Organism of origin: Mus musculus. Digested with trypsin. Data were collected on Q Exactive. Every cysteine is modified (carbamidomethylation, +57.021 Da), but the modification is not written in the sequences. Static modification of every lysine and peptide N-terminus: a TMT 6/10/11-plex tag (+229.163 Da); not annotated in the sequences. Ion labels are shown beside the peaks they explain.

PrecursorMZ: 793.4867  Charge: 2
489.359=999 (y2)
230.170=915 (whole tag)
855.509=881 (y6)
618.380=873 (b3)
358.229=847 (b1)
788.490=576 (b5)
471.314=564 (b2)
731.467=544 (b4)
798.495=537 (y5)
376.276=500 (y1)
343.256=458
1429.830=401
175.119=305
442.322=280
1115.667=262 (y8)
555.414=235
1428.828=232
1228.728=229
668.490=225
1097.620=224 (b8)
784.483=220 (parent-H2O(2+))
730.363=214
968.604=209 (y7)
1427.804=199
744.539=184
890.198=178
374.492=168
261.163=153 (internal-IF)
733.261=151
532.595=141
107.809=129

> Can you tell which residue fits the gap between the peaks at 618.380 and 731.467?
Observed 113.087, residue mass 113.084, matched to leucine or isoleucine (L/I).

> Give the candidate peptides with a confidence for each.
  QIFIGPPDIK: 99%